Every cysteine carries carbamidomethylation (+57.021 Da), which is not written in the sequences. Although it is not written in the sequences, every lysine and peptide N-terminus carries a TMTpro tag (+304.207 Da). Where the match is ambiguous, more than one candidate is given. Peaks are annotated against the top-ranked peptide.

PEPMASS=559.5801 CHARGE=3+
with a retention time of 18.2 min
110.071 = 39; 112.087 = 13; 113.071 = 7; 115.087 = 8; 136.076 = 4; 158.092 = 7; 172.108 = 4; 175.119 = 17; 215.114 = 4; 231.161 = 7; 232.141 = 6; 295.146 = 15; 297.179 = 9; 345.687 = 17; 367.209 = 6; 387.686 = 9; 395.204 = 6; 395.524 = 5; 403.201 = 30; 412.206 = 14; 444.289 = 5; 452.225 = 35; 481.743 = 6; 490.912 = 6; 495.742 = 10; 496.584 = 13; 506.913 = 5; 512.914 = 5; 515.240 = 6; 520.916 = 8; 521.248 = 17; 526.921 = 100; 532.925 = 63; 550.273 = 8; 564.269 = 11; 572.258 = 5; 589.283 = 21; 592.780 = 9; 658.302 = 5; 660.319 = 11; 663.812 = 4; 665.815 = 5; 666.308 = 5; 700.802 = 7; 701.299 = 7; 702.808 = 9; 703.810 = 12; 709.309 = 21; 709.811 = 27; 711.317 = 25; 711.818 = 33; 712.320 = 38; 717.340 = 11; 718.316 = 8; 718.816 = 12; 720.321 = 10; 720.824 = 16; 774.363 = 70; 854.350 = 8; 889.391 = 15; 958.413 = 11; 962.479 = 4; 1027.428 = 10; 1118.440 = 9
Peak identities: 110.071 (imm. H), 112.087 (imm. R-NH3), 136.076 (imm. Y), 158.092 (y1-NH3), 175.119 (y1), 215.114 (y2-NH3), 231.161 (b1 2+), 232.141 (y2), 295.146 (y5 2+), 345.687 (b3-H3PO4 2+), 387.686 (y8 2+), 395.204 (y3), 403.201 (b4-H3PO4 2+), 452.225 (y4), 495.742 (b7-H3PO4 2+), 526.921 (precursor-H3PO4 3+), 564.269 (b8-H3PO4 2+), 572.258 (y5-NH3), 589.283 (y5), 592.780 (b9-H3PO4 2+), 660.319 (y6), 717.340 (y7), 774.363 (y8), 889.391 (y9), 958.413 (y10-H3PO4), 1118.440 (y11-H3PO4)
Suggested sequence: RCS(ph)DGGAHGYGR (prob. 99%)
PTMs: phosphorylation on S3 | Calculated monoisotopic mass: 1675.7211 Da | Matched intensity: 52% | Bond coverage: 10 of 11 | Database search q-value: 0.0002 | Protein: Transcriptional activator GLI3 (GLI3, P10071) | Precursor neutral mass: 1675.718 Da

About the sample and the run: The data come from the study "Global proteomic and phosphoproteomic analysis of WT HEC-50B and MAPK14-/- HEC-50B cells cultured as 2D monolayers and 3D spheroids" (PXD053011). Sample from Homo sapiens. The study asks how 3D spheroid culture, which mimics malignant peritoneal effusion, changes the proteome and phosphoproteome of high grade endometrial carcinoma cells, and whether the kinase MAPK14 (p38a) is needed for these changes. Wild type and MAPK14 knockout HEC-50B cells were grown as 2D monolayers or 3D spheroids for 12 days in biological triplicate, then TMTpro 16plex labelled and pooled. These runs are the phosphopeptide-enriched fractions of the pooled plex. The sample: strain: HEC-50B; material: cells; time: 12 days culture; extract: phosphopeptides (Fe-NTA enrichment); mixed conditions: wild type and MAPK14 knockout, 2D monolayer and 3D spheroid; fraction: 4. Digestion: trypsin. The spectra come from Orbitrap Exploris 480, and fragmentation was by HCD.